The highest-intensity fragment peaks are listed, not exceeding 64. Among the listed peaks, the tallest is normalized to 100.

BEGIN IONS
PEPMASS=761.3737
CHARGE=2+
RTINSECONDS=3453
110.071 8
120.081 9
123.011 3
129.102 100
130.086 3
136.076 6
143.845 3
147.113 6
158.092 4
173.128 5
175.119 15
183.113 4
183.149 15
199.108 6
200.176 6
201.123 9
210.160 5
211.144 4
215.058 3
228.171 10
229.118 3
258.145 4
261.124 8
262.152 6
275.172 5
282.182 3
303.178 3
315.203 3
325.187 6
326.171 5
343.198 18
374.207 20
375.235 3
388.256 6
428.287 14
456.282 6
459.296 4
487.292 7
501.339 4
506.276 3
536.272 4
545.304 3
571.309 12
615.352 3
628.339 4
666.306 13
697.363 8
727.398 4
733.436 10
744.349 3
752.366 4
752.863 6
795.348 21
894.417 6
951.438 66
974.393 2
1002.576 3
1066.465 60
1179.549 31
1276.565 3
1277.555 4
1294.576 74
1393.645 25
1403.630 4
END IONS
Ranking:
1. KVDIN[Deamidated]GVEC[Carbamidomethyl]MISR (very high, 99%)
Formula: C62H108N18O22S2
Calculated monoisotopic mass: 1520.7327 Da
Mass error: +0.1 ppm
Bond coverage: 12 of 12
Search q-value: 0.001
Stretches of unproven order: none
Fragment matches: 1294.576 [y11] | 951.438 [y8] | 1066.465 [y9] | 1179.549 [y10] | 1393.645 [y12] | 795.348 [y6] | 343.198 [b3] | 175.119 [y1] | 428.287 [a4] | 666.306 [y5] | 571.309 [b5] | 228.171 [b2] | 201.123 [internal IS] | 262.152 [y2] | 456.282 [b4] | 894.417 [y7] | 752.863 [precursor-NH3(2+)] | 325.187 [b3-H2O] | 200.176 [a2] | 173.128 [internal IS-CO] | 326.171 [b3-NH3] | 210.160 [b2-H2O] | 211.144 [b2-NH3] | 158.092 [y1-NH3] | 183.113 [internal IS-H2O] | 1277.555 [y11-NH3] | 727.398 [b7] | 752.366 [precursor-H2O(2+)] | 506.276 [y4] | 375.235 [y3] | 229.118 [internal DI] | 1276.565 [y11-H2O] | 315.203 [a3]

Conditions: The sample was digested using trypsin. Note that the data were acquired on Orbitrap Exploris 480 with HCD fragmentation.